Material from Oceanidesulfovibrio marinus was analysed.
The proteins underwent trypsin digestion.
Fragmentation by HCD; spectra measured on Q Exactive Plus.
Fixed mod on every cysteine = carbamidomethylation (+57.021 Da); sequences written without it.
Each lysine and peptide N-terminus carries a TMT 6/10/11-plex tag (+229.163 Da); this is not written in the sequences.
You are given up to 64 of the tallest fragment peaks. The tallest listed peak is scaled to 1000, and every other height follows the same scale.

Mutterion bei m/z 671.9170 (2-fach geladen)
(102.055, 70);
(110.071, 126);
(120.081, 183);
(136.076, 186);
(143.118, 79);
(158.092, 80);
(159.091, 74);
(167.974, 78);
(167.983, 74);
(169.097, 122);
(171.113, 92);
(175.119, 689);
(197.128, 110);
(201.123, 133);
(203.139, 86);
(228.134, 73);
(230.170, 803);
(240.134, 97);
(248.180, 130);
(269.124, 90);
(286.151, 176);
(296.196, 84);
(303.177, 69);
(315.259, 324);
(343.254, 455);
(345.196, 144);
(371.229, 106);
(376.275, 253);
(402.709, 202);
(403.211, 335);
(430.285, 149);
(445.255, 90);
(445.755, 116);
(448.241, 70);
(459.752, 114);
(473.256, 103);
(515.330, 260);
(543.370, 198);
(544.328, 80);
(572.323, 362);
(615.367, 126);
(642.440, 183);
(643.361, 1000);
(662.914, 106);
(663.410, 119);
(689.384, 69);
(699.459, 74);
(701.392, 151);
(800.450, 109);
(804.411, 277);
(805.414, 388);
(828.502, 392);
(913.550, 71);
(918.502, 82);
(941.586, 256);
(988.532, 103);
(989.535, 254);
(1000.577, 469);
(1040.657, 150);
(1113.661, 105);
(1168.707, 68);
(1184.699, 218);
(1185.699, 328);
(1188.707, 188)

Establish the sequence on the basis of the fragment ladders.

With a charge of 2+, the precursor at m/z 671.9170 amounts to 1341.819 Da as a neutral molecule.

From the C-terminus, the y series, with water plus one proton (19.018) as its origin:
y1 175.119: +156.101 = R
y2 303.177: +128.058 = Q
y4 515.330: +212.153 = maybe L/I + V; order not shown
y 701.392: +186.062 = maybe W, or A + D, or E + G; order not shown
y 913.550: +212.158 = maybe L/I + V; order not shown
y 1000.577: +87.027 = S
From the last y ion up to MH+: 342.25 = L/I with the terminal +229.16

b series, reading in from the N-terminus, initial value a proton (1.007):
b1 343.254: +342.247 = L/I with the terminal +229.16
b2 430.285: +87.031 = S
b3 543.370: +113.085 = L/I
b4 642.440: +99.070 = V
b5 699.459: +57.019 = G
b6 828.502: +129.043 = E
b7 941.586: +113.084 = L/I
b8 1040.657: +99.071 = V
b9 1168.707: +128.050 = Q
Last b ion to MH+ minus water: 156.11 = R

Match: ISLVGELVQR, calculated mass 1341.818 Da. The ladders do not distinguish L from I.

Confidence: 99%
Peak identities: immonium E = 102.055, y1-NH3 = 158.092, y1 = 175.119, cleaved tag = 230.170, y2-NH3 = 286.151, y2 = 303.177, a1 = 315.259, b1 = 343.254, b2 = 430.285, y4 = 515.330, b3 = 543.370, b4 = 642.440, p-H2O^2 = 662.914, p-H2O^2+i = 663.410, b5 = 699.459, y6 = 701.392, b6 = 828.502, y8 = 913.550, b7 = 941.586, y9 = 1000.577, b8 = 1040.657, b9 = 1168.707